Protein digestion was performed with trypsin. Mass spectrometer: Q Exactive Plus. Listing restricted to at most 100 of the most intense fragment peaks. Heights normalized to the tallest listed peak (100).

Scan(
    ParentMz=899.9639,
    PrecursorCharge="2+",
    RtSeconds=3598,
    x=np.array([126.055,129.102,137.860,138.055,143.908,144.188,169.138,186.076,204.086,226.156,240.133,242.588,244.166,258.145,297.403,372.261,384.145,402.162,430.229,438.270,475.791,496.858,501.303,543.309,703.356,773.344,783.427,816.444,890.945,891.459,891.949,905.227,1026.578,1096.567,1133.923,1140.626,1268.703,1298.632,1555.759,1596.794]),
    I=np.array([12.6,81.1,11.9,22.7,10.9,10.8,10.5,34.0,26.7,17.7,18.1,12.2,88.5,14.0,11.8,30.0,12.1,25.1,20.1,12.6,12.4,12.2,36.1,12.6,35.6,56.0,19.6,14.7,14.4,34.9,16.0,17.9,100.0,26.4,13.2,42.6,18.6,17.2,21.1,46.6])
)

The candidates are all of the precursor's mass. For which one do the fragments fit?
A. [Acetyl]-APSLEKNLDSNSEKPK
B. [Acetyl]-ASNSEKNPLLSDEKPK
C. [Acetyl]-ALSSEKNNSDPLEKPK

B.

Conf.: 99%
Fragment annotation: 129.102 is y1-H2O, 226.156 is y2-H2O, 240.133 is int. EK-H2O, 244.166 is y2, 258.145 is int. EK, 372.261 is y3, 384.145 is b4-H2O, 402.162 is b4, 438.270 is int. NPLL, 501.303 is y4, 703.356 is y6, 773.344 is b7, 816.444 is y7, 890.945 is parent-H2O^2, 891.459 is parent-NH3^2, 1026.578 is y9, 1096.567 is b10, 1140.626 is y10, 1268.703 is y11, 1298.632 is b12, 1555.759 is b14